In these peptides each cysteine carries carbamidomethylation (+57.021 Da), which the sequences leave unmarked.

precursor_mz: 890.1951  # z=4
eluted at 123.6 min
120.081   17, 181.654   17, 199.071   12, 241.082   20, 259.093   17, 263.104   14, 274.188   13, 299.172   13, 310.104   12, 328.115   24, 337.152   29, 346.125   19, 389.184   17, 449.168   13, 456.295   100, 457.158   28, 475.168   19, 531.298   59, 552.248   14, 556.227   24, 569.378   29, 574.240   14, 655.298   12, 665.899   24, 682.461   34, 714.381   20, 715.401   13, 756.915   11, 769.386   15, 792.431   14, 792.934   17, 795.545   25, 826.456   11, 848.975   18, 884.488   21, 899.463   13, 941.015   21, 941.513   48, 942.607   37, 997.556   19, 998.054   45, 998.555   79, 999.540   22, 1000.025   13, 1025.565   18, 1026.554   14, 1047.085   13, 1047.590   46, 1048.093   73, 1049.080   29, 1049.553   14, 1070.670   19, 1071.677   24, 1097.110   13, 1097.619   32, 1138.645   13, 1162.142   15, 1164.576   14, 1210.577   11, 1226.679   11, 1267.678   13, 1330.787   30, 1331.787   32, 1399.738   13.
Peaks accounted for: 274.188 (y2 +VR); 714.381 (y6); 769.386 (y15^2); 899.463 (y17^2 +FL); 337.152 (b3 +(pyro)-QPQ); 552.248 (b5 +SQ); 120.081 (immonium F)
Best candidate: (pyro)-QPQSQPMPVEEQVVSIFLGTGGHLDSVPVEDVR (0.60)
Probably mixed in: ADFDPYQFLLIPLAR (2+, m/z 889.98): 449.168 (b4); 456.295 (y4); 569.378 (y5); 682.461 (y6); 795.545 (y7); 1070.670 (y9); 1210.577 (b10); 1330.787 (y11)

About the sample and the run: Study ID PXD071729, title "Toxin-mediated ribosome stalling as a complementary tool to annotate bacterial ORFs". The sample originates from Mycobacterium tuberculosis H37Rv. Enzyme: trypsin. Spectra were acquired on Orbitrap Eclipse.